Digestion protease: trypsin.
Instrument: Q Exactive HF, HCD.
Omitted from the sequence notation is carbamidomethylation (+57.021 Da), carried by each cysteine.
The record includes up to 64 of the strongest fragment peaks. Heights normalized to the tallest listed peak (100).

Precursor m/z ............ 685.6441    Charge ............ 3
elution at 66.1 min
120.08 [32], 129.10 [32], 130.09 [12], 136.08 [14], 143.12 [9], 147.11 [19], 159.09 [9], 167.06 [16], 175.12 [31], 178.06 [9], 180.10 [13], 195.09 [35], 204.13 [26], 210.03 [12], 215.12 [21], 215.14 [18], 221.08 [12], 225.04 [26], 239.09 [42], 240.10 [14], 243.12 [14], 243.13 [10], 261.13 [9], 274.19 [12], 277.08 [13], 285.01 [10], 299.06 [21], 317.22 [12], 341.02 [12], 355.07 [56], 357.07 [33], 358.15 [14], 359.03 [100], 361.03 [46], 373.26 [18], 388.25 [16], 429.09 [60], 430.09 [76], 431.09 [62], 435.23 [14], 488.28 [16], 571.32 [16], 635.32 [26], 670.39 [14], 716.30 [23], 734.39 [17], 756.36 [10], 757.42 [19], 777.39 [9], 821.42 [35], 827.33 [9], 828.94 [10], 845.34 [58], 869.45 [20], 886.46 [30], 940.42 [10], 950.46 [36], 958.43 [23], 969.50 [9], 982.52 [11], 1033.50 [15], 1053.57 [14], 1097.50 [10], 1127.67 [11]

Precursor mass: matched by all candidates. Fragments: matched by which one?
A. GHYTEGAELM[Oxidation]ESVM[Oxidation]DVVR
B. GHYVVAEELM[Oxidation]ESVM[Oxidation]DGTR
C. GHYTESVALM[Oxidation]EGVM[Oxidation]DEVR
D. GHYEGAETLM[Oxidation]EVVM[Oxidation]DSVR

GHYTEGAELM[Oxidation]ESVM[Oxidation]DVVR, labeled A.

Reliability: near certain
Labelled peaks: imm. Y = 136.08, y1 = 175.12, b2 = 195.09, y2 = 274.19, b3 = 358.15, y3 = 373.26, y4 = 488.28, y5-CH4SO = 571.32, y5 = 635.32, y6-CH4SO = 670.39, b7 = 716.30, y6 = 734.39, y7-CH4SO = 757.42, y7 = 821.42, b8-H2O = 827.33, b8 = 845.34, y8-CH4SO = 886.46, b9-H2O = 940.42, y8 = 950.46, b9 = 958.43, y9-CH4SO = 1033.50, y9 = 1097.50